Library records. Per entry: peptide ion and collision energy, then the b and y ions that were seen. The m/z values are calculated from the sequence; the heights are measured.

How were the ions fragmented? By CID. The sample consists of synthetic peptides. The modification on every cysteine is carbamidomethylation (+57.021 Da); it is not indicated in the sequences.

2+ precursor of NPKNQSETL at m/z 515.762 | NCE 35
212.103 3 b(2)
227.624 1 b(4)^2
233.150 43 y(2)
335.169 1 b(6)^2
340.198 5 b(3)
362.192 3 y(3)
399.691 9 b(7)^2
410.214 1 y(7)^2
449.224 10 y(4)
450.215 100 b(8)^2
454.241 3 b(4)
458.740 26 y(8)^2
577.283 2 y(5)
582.299 14 b(5)
669.331 7 b(6)
691.326 8 y(6)
798.374 64 b(7)
819.421 8 y(7)
899.422 9 b(8)
916.473 1 y(8)

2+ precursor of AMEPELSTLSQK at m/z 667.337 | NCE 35
203.085 7 b(2)
275.171 1 y(2)
332.127 17 b(3)
332.187 17 y(6)^2
362.203 12 y(3)
429.180 1 b(4)
453.251 1 y(8)^2
475.287 4 y(4)
501.777 36 y(9)^2
558.223 3 b(5)
566.298 20 y(10)^2
576.335 8 y(5)
631.818 2 y(11)^2
663.367 1 y(6)
671.307 2 b(6)
758.339 4 b(7)
776.451 7 y(7)
859.387 1 b(8)
905.494 3 y(8)
972.471 7 b(9)
1002.547 100 y(9)
1059.503 2 b(10)
1131.589 12 y(10)
1187.561 2 b(11)
1262.630 1 y(11)

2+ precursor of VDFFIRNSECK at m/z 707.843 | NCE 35
215.103 1 b(2)
307.143 13 y(2)
319.134 1 y(5)^2
362.171 3 b(3)
389.716 1 b(6)^2
397.185 1 y(6)^2
436.186 1 y(3)
453.727 1 y(7)^2
490.253 1 b(8)^2
509.239 1 b(4)
523.218 2 y(4)
527.261 4 y(8)^2
554.775 1 b(9)^2
600.795 100 y(9)^2
622.324 1 b(5)
634.790 1 b(10)^2
637.261 4 y(5)
658.309 8 y(10)^2
778.425 4 b(6)
793.362 10 y(6)
892.468 2 b(7)
906.446 8 y(7)
979.500 3 b(8)
1053.515 4 y(8)
1108.542 25 b(9)
1200.583 2 y(9)
1268.573 5 b(10)
1315.610 1 y(10)

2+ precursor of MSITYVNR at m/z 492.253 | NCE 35
175.119 2 y(1)
219.080 20 b(2)
276.150 1 y(4)^2
289.162 11 y(2)
326.674 1 y(5)^2
332.164 10 b(3)
383.216 17 y(6)^2
388.230 42 y(3)
426.732 2 y(7)^2
433.212 21 b(4)
551.294 53 y(4)
596.275 8 b(5)
652.341 100 y(5)
695.343 3 b(6)
765.425 53 y(6)
809.386 2 b(7)
852.457 30 y(7)

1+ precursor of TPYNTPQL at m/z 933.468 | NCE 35
260.160 1 y(2)
357.213 37 y(3)
362.171 5 b(3)
458.261 21 y(4)
476.214 18 b(4)
572.304 5 y(5)
577.262 100 b(5)
674.314 2 b(6)
735.367 7 y(6)
802.373 20 b(7)
832.420 7 y(7)

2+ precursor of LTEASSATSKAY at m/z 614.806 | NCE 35
182.081 16 y(1)
215.139 10 b(2)
253.118 28 y(2)
320.669 1 y(6)^2
344.182 5 b(3)
364.185 1 y(7)^2
381.213 12 y(3)
407.701 1 y(8)^2
415.219 15 b(4)
443.219 1 y(9)^2
468.245 25 y(4)
502.251 15 b(5)
507.741 8 y(10)^2
524.269 83 b(11)^2
558.264 4 y(11)^2
569.293 37 y(5)
589.283 6 b(6)
640.330 22 y(6)
660.320 10 b(7)
727.362 32 y(7)
761.368 10 b(8)
814.394 41 y(8)
848.400 9 b(9)
885.431 23 y(9)
976.495 59 b(10)
1014.474 32 y(10)
1047.532 100 b(11)
1115.521 4 y(11)

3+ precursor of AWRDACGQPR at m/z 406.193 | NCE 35
136.589 2 y(2)^2
175.119 4 y(1)
200.619 3 y(3)^2
229.130 2 y(4)^2
258.124 16 b(2)
265.130 2 b(4)^2
272.172 53 y(2)
300.648 12 b(5)^2
309.145 51 y(5)^2
380.663 42 b(6)^2
400.230 34 y(3)
402.177 1 y(7)^2
409.174 1 b(7)^2
414.225 5 b(3)
457.252 81 y(4)
473.203 19 b(8)^2
480.227 100 y(8)^2
521.730 2 b(9)^2
529.252 9 b(4)
573.267 42 y(9)^2
600.289 17 b(5)
617.282 14 y(5)
688.320 2 y(6)
760.320 5 b(6)
803.346 1 y(7)
817.341 2 b(7)
945.400 1 b(8)

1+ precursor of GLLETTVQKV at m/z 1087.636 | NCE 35
374.240 27 y(3)
413.239 27 b(4)
473.308 41 y(4)
514.287 20 b(5)
574.356 52 y(5)
615.335 50 b(6)
675.404 90 y(6)
714.403 100 b(7)
804.446 49 y(7)
842.462 66 b(8)
917.530 45 y(8)
970.557 62 b(9)
1030.614 4 y(9)

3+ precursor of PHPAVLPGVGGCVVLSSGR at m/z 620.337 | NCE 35
175.119 1 y(1)
232.140 7 y(2)
235.119 10 b(2)
260.148 1 y(5)^2
308.184 1 b(6)^2
309.682 2 y(6)^2
319.172 32 y(3)
332.172 1 b(3)
356.711 2 b(7)^2
359.216 6 y(7)^2
385.221 7 b(8)^2
403.209 2 b(4)
406.204 72 y(4)
434.756 20 b(9)^2
439.232 5 y(8)^2
463.266 16 b(10)^2
467.742 5 y(9)^2
491.777 16 b(11)^2
496.253 9 y(10)^2
502.277 16 b(5)
519.289 74 y(5)
545.787 5 y(11)^2
571.792 59 b(12)^2
574.298 3 y(12)^2
615.361 19 b(6)
618.357 1 y(6)
670.861 97 b(14)^2
679.366 17 y(14)^2
712.414 1 b(7)
717.425 29 y(7)
727.403 100 b(15)^2
764.419 1 y(16)^2
769.436 15 b(8)
770.919 32 b(16)^2
812.946 14 y(17)^2
814.435 13 b(17)^2
842.946 4 b(18)^2
868.504 15 b(9)
877.456 11 y(8)
881.475 2 y(18)^2
925.525 7 b(10)
934.477 10 y(9)
982.547 3 b(11)
991.499 28 y(10)
1090.567 2 y(11)
1142.578 2 b(12)
1147.589 2 y(12)
1241.646 2 b(13)
1244.642 1 y(13)